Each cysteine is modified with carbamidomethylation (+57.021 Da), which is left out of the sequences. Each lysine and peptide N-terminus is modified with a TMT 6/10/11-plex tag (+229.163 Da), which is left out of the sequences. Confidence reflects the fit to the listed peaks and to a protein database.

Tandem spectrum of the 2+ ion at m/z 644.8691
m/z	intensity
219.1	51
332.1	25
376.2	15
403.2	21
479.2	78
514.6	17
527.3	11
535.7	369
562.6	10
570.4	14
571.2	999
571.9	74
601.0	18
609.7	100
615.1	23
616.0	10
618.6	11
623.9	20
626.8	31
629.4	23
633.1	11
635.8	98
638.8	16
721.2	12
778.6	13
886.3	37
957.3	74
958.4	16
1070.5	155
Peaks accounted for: 219.1 [y2]; 332.1 [y3]; 403.2 [y4]; 886.3 [b6]; 957.3 [b7]; 1070.5 [b8]; 635.8 [parent-18^2]; 958.4 [b7 iso1]
Assignment: LQSTNLALAE (high, 90%)
Modified residues: only the fixed ones | Calculated mass: 1287.7237 Da | Error: -0.1 ppm | Explained intensity: 20% | Cleavages seen: 3 of 9 | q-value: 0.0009 | Protein's organism: Mus musculus | Measured neutral mass: 1287.724 Da

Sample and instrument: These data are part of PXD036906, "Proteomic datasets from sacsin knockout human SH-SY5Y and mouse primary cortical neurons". Species sampled: Mus musculus. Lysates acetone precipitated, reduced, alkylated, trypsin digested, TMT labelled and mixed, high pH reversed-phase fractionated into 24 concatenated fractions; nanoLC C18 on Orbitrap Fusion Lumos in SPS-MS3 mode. Proteolysis: trypsin. Acquired with CID fragmentation. The fragment scans are low resolution (about ±0.5 m/z).